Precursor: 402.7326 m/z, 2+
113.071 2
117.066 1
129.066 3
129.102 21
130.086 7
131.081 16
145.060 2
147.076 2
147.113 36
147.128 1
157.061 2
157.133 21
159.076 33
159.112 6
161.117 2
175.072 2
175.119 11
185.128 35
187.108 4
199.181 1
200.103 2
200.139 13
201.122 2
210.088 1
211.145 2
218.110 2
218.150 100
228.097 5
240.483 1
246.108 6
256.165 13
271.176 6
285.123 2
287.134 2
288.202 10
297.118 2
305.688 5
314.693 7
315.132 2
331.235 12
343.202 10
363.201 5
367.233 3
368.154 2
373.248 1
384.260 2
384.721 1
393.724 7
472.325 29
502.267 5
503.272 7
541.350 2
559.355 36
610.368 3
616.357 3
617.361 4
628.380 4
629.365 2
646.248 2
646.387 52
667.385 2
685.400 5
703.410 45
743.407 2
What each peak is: y1 = 175.119, y2 = 288.202, y4 = 472.325, y5 = 559.355, y6 = 646.387, y7 = 703.410, b2 = 159.076, b3 = 246.108, y2-NH3 = 271.176, y3-NH3 = 384.260, y5-H2O = 541.350, y6-H2O = 628.380, y6-NH3 = 629.365, y6-H2O²⁺ = 314.693, y7-H2O = 685.400, y7-H2O²⁺ = 343.202, b3-H2O = 228.097, b4-H2O = 315.132, a2 = 131.081, precursor-H2O²⁺ = 393.724, int(GS-CO) = 117.066, int(GS) = 145.060, int(SS-CO) = 147.076, int(SS-H2O) = 157.061, int(AI-CO) = 157.133, int(SS) = 175.072, int(AI) = 185.128
Match: TGSSAILR
P(correct): 99%
Next best: none close
PTMs: none | Monoisotopic mass: 803.4501 Da | Precursor error: +0.7 ppm | Intensity explained: 56% | Backbone bonds with an ion: 6 of 7 | Protein match: Lipoprotein (Amuc_0360, B2UMZ3) | Location: 98-105 | Protein's organism: Akkermansia muciniphila | Order not shown by the fragments: A5-I6

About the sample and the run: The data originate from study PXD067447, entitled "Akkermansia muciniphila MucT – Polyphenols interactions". The sample derives from Akkermansia muciniphila ATCC BAA-835. Digested with trypsin. Tandem mass spectra were obtained on Orbitrap Exploris 480 by means of HCD fragmentation.